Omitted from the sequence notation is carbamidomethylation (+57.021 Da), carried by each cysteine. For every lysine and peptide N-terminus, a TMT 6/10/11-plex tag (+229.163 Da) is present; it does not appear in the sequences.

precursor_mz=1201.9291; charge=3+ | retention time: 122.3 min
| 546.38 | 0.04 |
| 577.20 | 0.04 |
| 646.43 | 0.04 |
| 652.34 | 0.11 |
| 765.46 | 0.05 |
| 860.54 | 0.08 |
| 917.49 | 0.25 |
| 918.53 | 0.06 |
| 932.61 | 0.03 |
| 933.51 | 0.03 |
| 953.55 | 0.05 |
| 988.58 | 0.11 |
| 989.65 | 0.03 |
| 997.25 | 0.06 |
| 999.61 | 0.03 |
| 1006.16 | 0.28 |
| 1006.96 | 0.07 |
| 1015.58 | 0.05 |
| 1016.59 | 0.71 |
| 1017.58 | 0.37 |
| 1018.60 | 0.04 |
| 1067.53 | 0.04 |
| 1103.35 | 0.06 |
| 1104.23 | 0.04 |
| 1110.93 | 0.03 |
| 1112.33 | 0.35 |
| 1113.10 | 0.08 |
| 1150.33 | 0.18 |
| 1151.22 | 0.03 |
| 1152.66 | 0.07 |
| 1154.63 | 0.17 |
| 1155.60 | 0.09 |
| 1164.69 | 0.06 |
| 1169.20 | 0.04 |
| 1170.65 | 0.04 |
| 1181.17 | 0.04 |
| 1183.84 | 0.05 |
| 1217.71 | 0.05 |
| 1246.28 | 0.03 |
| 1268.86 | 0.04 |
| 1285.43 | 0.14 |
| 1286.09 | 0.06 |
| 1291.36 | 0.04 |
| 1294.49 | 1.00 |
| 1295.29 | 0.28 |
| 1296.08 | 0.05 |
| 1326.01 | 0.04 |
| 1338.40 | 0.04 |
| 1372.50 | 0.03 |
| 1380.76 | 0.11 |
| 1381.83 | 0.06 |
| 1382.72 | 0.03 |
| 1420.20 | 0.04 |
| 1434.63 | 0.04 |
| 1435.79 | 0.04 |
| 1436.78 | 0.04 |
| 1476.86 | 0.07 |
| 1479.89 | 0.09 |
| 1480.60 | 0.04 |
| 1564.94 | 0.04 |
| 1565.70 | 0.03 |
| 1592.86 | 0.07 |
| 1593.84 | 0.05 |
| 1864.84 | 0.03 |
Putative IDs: no peptide assigned
Measured neutral mass: 3602.765 Da

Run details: Origin (species): Homo sapiens. Proximity-labeling proteomics compared the interaction partners of the closely related G protein subunits Gαi1 and Gαi2 to explain why Gαi1 engages targets such as PDZ-RhoGEF more strongly. Labeled proteins were digested on bead, multiplexed with TMT 11-plex and fractionated, so each run mixes all conditions. Peptides were produced with trypsin as the protease. The mass spectrometer used was Orbitrap Fusion, with CID as the fragmentation method. Fragment masses are of low resolution, good to about 0.5 m/z.